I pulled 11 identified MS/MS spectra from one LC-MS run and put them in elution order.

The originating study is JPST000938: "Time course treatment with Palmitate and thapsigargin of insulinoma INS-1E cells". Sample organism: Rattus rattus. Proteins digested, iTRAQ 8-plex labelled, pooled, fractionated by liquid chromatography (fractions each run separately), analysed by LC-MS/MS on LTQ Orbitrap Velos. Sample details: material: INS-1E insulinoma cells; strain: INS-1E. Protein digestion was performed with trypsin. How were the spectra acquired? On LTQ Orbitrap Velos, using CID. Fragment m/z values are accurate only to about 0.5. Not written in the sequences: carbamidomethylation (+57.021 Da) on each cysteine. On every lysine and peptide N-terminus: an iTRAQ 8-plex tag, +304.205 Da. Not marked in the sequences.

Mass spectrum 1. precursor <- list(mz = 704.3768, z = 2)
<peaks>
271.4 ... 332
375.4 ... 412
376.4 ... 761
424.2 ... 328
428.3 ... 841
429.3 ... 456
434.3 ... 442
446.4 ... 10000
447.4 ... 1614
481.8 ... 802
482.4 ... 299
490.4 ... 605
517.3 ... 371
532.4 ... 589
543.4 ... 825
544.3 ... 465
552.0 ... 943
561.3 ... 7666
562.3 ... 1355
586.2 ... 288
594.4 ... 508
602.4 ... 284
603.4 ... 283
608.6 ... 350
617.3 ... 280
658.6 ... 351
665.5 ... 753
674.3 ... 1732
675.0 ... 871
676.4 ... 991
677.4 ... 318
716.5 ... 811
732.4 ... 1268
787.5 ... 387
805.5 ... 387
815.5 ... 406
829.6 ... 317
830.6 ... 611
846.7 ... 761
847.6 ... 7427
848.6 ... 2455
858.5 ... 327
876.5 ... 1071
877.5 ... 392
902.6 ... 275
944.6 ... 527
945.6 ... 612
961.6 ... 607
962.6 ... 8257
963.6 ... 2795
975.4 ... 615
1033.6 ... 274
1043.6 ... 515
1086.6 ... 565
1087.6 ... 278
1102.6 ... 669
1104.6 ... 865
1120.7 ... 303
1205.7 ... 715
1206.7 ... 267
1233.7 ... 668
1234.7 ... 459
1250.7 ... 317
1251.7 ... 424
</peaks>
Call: ARAEDDASLR
Conf.: 99%
Lower-ranked matches: none
PTMs: only the fixed ones; Molecular formula: C50[13C]7H98N19[15N]O21; Explained intensity: 79%
Peak labels: {"446.4": "y(4)", "962.6": "b(6)", "561.3": "y(5)", "847.6": "b(5)", "963.6": "b(6) M+1", "848.6": "b(5) M+1", "447.4": "y(4) M+1", "562.3": "y(5) M+1", "732.4": "b(4)", "876.5": "y(8)", "676.4": "y(6)", "552.0": "b(8)-18^2", "428.3": "y(4)-18", "543.4": "y(5)-18", "481.8": "b(6)^2", "376.4": "b(1)", "1205.7": "a(9)", "1102.6": "b(8)-18", "1233.7": "b(9)", "945.6": "b(6)-17", "830.6": "b(5)-17", "532.4": "b(2)", "944.6": "b(6)-18", "1234.7": "b(9) M+1", "375.4": "y(3)", "877.5": "y(8) M+1", "805.5": "y(7)", "787.5": "y(7)-18", "271.4": "y(2)-17", "858.5": "y(8)-18", "677.4": "y(6) M+1", "829.6": "b(5)-18", "1120.7": "b(8)", "1033.6": "b(7)"}

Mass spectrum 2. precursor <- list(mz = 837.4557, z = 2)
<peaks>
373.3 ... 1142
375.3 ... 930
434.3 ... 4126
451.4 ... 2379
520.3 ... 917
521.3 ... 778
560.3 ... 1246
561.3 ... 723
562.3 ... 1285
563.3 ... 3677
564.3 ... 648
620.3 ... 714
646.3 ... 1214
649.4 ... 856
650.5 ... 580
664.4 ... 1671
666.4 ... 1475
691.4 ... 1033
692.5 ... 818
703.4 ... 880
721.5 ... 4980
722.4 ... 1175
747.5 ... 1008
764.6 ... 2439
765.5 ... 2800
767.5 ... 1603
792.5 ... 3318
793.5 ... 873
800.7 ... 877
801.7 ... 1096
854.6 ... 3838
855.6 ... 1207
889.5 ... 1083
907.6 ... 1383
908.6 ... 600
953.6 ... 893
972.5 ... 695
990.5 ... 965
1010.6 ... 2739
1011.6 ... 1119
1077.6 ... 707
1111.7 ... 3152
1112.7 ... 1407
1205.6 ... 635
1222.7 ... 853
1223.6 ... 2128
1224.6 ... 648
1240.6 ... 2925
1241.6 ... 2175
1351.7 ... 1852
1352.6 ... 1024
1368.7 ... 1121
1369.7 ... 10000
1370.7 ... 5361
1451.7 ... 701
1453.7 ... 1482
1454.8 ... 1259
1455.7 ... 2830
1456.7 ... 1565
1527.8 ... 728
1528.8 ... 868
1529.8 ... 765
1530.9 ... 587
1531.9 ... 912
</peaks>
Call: EETGVSTSQK
Conf.: 90%
Lower-ranked matches: none
PTMs: only the fixed ones; Molecular formula: C56[13C]14H120N18[15N]2O26; Explained intensity: 54%
Peak labels: {"721.5": "b(4)", "434.3": "b(1)", "854.6": "y(5)", "563.3": "b(2)", "792.5": "a(5)", "1111.7": "y(8)", "1240.6": "y(9)", "1010.6": "y(7)", "451.4": "y(1)", "1241.6": "y(9) M+1", "1223.6": "b(9)", "664.4": "b(3)", "767.5": "y(4)", "666.4": "y(3)", "1112.7": "y(8) M+1", "907.6": "b(6)", "562.3": "y(2)-17", "646.3": "b(3)-18", "855.6": "y(5) M+1", "722.4": "b(4) M+1", "1011.6": "y(7) M+1", "889.5": "b(6)-18", "990.5": "b(7)-18", "953.6": "y(6)", "703.4": "b(4)-18", "649.4": "y(3)-17", "1222.7": "y(9)-18", "1077.6": "b(8)-18", "564.3": "b(2) M+1", "1224.6": "b(9) M+1", "1205.6": "b(9)-18", "908.6": "b(6) M+1"}

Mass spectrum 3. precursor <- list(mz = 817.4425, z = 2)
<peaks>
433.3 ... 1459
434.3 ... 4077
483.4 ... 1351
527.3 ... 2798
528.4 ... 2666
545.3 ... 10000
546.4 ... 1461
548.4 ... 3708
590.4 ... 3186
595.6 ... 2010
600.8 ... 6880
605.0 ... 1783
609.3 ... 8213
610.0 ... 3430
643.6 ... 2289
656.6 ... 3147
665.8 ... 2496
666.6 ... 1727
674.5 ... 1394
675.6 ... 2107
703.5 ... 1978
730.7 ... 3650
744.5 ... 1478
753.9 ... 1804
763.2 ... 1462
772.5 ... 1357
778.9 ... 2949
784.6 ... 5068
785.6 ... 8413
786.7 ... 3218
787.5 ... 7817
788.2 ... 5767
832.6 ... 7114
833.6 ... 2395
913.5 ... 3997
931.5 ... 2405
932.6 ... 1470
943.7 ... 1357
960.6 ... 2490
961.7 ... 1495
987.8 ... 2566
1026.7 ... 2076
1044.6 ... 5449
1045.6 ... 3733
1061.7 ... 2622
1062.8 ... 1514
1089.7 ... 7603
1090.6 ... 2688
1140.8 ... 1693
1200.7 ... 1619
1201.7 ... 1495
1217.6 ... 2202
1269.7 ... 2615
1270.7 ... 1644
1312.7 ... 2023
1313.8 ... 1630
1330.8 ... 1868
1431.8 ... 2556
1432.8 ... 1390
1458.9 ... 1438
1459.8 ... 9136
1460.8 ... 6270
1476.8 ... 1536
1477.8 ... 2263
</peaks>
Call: ERLEQEQLER
Conf.: 99%
Lower-ranked matches: none
PTMs: only the fixed ones; Molecular formula: C61[13C]7H116N21[15N]O24; Explained intensity: 50%
Peak labels: {"545.3": "y(4)", "1459.8": "b(9)", "1089.7": "b(6)", "832.6": "b(4)", "600.8": "y(9)^2", "1460.8": "b(9) M+1", "1044.6": "y(8)", "434.3": "b(1)", "1045.6": "y(8) M+1", "730.7": "b(9)^2", "590.4": "b(2)", "527.3": "y(4)-18", "1090.6": "b(6) M+1", "1061.7": "a(6)", "1431.8": "a(9)", "960.6": "b(5)", "931.5": "y(7)", "833.6": "b(4) M+1", "1217.6": "b(7)", "675.6": "a(3)", "703.5": "b(3)", "1330.8": "b(8)", "1200.7": "y(9)", "961.7": "b(5) M+1", "1201.7": "y(9) M+1", "932.6": "y(7) M+1", "546.4": "y(4) M+1", "674.5": "y(5)"}

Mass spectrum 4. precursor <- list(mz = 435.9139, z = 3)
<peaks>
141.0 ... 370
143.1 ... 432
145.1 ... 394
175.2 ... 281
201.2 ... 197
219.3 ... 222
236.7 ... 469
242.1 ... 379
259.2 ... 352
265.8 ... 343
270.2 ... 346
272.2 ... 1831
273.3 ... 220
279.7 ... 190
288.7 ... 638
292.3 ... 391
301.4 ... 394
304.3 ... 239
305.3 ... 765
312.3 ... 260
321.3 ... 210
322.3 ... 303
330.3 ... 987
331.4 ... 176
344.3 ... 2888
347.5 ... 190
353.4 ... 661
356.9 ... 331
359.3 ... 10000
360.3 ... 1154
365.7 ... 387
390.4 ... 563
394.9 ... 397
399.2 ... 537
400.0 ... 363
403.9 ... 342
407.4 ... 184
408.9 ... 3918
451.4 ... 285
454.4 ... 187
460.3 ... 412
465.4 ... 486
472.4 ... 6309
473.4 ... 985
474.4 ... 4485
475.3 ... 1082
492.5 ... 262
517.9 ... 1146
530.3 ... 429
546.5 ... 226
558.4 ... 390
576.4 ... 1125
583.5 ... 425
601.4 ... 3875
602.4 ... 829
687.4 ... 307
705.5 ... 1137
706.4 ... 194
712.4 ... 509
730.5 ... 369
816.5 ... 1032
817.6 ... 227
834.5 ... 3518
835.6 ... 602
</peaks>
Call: LGTEEISPR
Conf.: 99%
Lower-ranked matches: none
PTMs: only the fixed ones; Molecular formula: C49[13C]7H96N15[15N]O19; Explained intensity: 77%
Peak labels: {"359.3": "y(3)", "472.4": "y(4)", "474.4": "b(6)^2", "408.9": "b(5)-18^2", "601.4": "y(5)", "834.5": "b(5)", "344.3": "b(4)-18^2", "272.2": "y(2)", "360.3": "y(3) M+1", "517.9": "b(7)^2", "705.5": "b(4)", "576.4": "b(3)", "816.5": "b(5)-18", "473.4": "y(4) M+1", "602.4": "y(5) M+1", "835.6": "b(5) M+1", "390.4": "a(1)", "712.4": "y(6)-18", "236.7": "y(4)^2", "301.4": "y(5)^2", "558.4": "b(3)-18", "730.5": "y(6)", "687.4": "b(4)-18", "175.2": "y(1)", "817.6": "b(5)-18 M+1", "706.4": "b(4) M+1"}

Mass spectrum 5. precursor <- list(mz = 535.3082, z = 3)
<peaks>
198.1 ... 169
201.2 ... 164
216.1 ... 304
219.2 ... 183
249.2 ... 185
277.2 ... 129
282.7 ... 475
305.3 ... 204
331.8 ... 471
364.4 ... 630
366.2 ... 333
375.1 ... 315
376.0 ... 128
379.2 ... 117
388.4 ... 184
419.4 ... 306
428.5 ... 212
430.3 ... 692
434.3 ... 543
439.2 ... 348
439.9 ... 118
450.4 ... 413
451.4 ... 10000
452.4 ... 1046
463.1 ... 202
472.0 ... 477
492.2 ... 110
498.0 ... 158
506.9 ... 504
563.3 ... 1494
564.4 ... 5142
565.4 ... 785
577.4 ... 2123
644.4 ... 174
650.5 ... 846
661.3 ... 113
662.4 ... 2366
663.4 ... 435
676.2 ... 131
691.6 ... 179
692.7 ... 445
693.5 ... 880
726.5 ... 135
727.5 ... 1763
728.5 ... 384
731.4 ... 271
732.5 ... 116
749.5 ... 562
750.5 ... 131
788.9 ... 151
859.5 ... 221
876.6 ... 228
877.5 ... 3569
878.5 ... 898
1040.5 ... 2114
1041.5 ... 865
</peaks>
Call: EEVSQYLK
Conf.: 99%
Lower-ranked matches: none
PTMs: only the fixed ones; Molecular formula: C58[13C]14H118N16[15N]2O22; Explained intensity: 77%
Peak labels: {"451.4": "y(1)", "564.4": "y(2)", "877.5": "b(5)", "662.4": "b(3)", "1040.5": "b(6)", "727.5": "y(3)", "563.3": "b(2)", "452.4": "y(1) M+1", "878.5": "b(5) M+1", "1041.5": "b(6) M+1", "565.4": "y(2) M+1", "430.3": "b(5)-18^2", "364.4": "y(3)^2", "749.5": "b(4)", "472.0": "y(5)^2", "663.4": "b(3) M+1", "728.5": "y(3) M+1", "439.2": "b(5)^2", "366.2": "b(4)-18^2", "375.1": "b(4)^2", "731.4": "b(4)-18", "859.5": "b(5)-18", "428.5": "y(4)^2", "750.5": "b(4) M+1", "732.5": "b(4)-18 M+1"}

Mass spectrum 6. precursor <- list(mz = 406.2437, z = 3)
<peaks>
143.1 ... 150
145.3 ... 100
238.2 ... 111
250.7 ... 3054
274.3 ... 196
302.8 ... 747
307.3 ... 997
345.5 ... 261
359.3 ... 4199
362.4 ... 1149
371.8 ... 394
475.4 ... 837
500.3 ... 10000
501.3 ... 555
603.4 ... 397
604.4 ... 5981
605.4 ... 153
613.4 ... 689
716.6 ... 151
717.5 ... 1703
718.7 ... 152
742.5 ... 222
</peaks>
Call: GIEIPEVR
Conf.: 99%
Lower-ranked matches: none
PTMs: only the fixed ones; Molecular formula: C47[13C]7H93N14[15N]O16; Explained intensity: 96%
Peak labels: {"500.3": "y(4)", "604.4": "b(3)", "359.3": "b(4)^2", "250.7": "y(4)^2", "717.5": "b(4)", "362.4": "b(1)", "307.3": "y(5)^2", "475.4": "b(2)", "302.8": "b(3)^2", "613.4": "y(5)", "501.3": "y(4) M+1", "371.8": "y(6)^2", "742.5": "y(6)", "274.3": "y(2)", "605.4": "b(3) M+1", "718.7": "b(4) M+1"}

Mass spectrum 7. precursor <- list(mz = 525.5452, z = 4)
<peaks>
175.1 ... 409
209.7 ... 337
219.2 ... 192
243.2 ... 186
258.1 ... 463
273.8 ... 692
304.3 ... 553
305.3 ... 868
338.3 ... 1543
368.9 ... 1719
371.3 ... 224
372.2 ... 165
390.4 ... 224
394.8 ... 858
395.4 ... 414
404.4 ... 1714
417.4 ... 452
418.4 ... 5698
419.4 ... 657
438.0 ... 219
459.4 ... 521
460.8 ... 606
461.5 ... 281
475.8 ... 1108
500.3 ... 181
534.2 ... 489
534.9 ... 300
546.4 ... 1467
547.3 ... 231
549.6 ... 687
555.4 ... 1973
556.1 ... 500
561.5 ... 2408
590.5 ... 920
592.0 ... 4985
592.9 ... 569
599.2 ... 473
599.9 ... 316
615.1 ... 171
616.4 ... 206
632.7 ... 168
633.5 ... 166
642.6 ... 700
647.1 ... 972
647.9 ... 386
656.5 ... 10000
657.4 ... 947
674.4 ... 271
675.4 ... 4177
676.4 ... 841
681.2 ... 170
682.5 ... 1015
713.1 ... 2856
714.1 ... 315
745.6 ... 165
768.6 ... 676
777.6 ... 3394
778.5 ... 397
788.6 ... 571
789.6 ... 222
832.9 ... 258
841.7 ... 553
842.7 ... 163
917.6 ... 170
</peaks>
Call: IQELEDM[Oxidation]LAKER
Conf.: 99%
Lower-ranked matches: none
PTMs: oxidation on M7; Molecular formula: C76[13C]14H155N23[15N]2O29S; Explained intensity: 73%
Peak labels: {"656.5": "y(8)^2", "418.4": "b(1)", "592.0": "y(7)^2", "675.4": "b(3)", "777.6": "y(10)^2", "713.1": "y(9)^2", "561.5": "y(11)^3", "368.9": "y(3)^2", "404.4": "y(4)^2", "338.3": "b(3)^2", "546.4": "b(2)", "475.8": "y(9)^3", "682.5": "b(9)^2", "647.1": "b(8)^2", "590.5": "b(7)^2", "676.4": "b(3) M+1", "419.4": "b(1) M+1", "788.6": "b(4)", "304.3": "y(2)", "841.7": "y(11)^2", "175.1": "y(1)", "547.3": "b(2) M+1", "917.6": "b(5)"}

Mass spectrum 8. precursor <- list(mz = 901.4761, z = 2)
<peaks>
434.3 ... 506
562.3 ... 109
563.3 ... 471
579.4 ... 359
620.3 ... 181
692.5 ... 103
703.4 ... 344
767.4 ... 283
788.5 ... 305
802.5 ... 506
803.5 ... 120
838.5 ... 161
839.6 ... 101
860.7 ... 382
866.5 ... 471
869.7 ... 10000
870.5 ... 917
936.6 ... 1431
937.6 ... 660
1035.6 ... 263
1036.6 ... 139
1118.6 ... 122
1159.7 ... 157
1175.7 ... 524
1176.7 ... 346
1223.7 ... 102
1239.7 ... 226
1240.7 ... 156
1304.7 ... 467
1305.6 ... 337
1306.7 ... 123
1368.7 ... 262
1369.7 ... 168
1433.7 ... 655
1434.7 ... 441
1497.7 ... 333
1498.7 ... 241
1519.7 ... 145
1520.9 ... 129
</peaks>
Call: EEGM[Oxidation]VPFIFVGTR
Conf.: 99%
Lower-ranked matches: none
PTMs: oxidation on M4; Molecular formula: C75[13C]7H128N19[15N]O23S; Explained intensity: 25%
Peak labels: {"936.6": "y(8)", "937.6": "y(8) M+1", "434.3": "b(1)", "563.3": "b(2)", "866.5": "b(5)", "579.4": "y(5)", "767.4": "b(4)", "1035.6": "y(9)", "1368.7": "y(12)", "1239.7": "y(11)", "620.3": "b(3)", "1369.7": "y(12) M+1", "1240.7": "y(11) M+1", "1036.6": "y(9) M+1", "1223.7": "b(8)"}

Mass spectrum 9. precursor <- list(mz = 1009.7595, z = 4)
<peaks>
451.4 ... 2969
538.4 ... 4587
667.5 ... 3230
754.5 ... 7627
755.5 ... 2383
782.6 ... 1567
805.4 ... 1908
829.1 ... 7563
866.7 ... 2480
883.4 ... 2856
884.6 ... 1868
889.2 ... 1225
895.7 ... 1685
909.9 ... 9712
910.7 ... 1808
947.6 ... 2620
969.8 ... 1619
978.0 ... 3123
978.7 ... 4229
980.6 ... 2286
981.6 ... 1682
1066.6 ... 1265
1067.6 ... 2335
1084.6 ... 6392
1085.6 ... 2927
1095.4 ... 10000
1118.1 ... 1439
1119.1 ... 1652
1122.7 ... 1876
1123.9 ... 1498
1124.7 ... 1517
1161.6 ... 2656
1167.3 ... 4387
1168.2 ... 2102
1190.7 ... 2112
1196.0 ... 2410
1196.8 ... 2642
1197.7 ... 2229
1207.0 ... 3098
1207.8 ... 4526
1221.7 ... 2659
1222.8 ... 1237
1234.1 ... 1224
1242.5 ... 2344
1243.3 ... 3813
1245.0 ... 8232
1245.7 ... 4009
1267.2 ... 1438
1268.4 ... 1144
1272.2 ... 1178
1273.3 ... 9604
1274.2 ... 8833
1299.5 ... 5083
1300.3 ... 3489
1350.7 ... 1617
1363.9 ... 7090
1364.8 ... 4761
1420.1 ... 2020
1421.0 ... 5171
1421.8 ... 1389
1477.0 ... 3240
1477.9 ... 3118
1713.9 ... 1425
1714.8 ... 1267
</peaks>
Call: TAHYGM[Oxidation]LFDEYQGLSHLEALEILSNESESK
Conf.: 90%
Lower-ranked matches: none
PTMs: oxidation on M6; Molecular formula: C164[13C]14H275N43[15N]2O59S; Explained intensity: 46%
Peak labels: {"909.9": "b(21)^3", "754.5": "y(4)", "829.1": "b(19)^3", "1363.9": "b(21)^2", "1084.6": "y(7)", "1299.5": "b(20)^2", "538.4": "y(2)", "1167.3": "b(28)^3", "1477.0": "b(23)^2", "667.5": "y(3)", "1207.0": "b(18)^2", "451.4": "y(1)", "1085.6": "y(7) M+1", "883.4": "y(5)", "947.6": "b(22)^3", "1196.0": "b(29)^3", "755.5": "y(4) M+1", "1242.5": "b(19)^2", "1067.6": "y(7)-17", "980.6": "y(6)-17", "1197.7": "y(8)", "1420.1": "b(22)^2", "805.4": "b(18)^3", "884.6": "y(5) M+1", "1267.2": "y(20)-18^2", "1066.6": "y(7)-18 or a(7)", "889.2": "b(12)^2"}

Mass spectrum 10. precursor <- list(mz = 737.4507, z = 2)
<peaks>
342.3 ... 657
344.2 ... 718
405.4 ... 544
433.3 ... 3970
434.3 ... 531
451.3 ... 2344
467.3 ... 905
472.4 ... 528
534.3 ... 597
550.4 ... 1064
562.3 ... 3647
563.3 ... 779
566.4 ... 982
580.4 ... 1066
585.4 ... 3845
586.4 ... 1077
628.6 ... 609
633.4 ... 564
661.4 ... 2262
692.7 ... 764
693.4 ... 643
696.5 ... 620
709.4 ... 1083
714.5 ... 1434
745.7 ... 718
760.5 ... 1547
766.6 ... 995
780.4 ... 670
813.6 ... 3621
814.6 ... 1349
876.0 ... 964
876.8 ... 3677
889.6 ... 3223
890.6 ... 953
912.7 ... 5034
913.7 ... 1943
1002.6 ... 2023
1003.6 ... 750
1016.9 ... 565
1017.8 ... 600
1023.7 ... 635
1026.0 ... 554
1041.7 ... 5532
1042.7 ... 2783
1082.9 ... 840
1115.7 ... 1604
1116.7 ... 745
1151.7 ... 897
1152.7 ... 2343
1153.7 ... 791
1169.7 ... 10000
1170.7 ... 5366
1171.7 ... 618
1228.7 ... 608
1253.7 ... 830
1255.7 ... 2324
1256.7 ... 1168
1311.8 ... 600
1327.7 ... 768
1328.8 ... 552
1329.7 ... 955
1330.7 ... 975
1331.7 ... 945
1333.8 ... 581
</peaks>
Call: QEVVELLLAR
Conf.: 99%
Lower-ranked matches: none
PTMs: only the fixed ones; Molecular formula: C59[13C]7H116N17[15N]O19; Explained intensity: 52%
Peak labels: {"1041.7": "y(9)", "912.7": "y(8)", "433.3": "b(1)", "585.4": "y(5)", "562.3": "b(2)", "813.6": "y(7)", "889.6": "b(5)", "1042.7": "y(9) M+1", "661.4": "b(3)", "1002.6": "b(6)", "913.7": "y(8) M+1", "1115.7": "b(7)", "760.5": "b(4)", "714.5": "y(6)", "814.6": "y(7) M+1", "586.4": "y(5) M+1", "890.6": "b(5) M+1", "563.3": "b(2) M+1", "1003.6": "b(6) M+1", "1116.7": "b(7) M+1", "342.3": "y(3)-17", "1023.7": "y(9)-18", "696.5": "y(6)-18", "1228.7": "b(8)", "534.3": "a(2)", "633.4": "a(3)", "405.4": "a(1)", "434.3": "b(1) M+1", "472.4": "y(4)"}

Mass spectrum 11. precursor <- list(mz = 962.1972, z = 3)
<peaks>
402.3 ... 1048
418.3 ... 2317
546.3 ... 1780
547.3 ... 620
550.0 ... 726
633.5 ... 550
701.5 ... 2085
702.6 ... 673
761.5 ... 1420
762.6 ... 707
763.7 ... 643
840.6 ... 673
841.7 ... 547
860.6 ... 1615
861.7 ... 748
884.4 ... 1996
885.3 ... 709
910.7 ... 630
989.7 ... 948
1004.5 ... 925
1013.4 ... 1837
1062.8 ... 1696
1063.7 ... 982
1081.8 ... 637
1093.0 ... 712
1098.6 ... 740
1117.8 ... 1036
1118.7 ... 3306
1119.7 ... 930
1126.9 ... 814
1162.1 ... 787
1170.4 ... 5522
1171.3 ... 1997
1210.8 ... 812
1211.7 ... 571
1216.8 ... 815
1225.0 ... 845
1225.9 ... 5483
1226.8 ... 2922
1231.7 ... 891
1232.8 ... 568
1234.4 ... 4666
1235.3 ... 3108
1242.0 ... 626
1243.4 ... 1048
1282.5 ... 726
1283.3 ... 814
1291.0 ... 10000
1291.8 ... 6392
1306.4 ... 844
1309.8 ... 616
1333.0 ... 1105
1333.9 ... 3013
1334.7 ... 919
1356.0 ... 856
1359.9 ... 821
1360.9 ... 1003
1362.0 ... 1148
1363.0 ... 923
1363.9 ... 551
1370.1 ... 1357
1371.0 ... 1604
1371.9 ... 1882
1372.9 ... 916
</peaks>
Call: LQSQVEELQAQVEQLRGLEQVR
Conf.: 99%
Lower-ranked matches: none
PTMs: only the fixed ones; Molecular formula: C116[13C]7H210N37[15N]O41; Explained intensity: 45%
Peak labels: {"1170.4": "y(20)^2", "1234.4": "y(21)^2", "1118.7": "b(7)", "418.3": "b(1)", "701.5": "y(6)", "884.4": "y(15)^2", "1013.4": "y(17)^2", "546.3": "b(2)", "1062.8": "y(18)^2", "860.6": "b(5)", "761.5": "b(4)", "402.3": "y(3)", "1117.8": "y(19)-18^2", "989.7": "b(6)", "1119.7": "b(7) M+1", "1231.7": "b(8)", "1356.0": "b(21)^2", "1306.4": "b(20)^2", "1359.9": "b(9)", "1126.9": "y(19)^2", "1210.8": "y(10)-17", "861.7": "b(5) M+1", "1098.6": "y(9)", "550.0": "y(9)^2", "762.6": "b(4) M+1", "702.6": "y(6) M+1", "840.6": "y(7)-17", "1081.8": "y(9)-17", "547.3": "b(2) M+1", "1309.8": "y(11)-17", "1211.7": "y(10)-17 M+1", "1232.8": "b(8) M+1", "633.5": "b(3)"}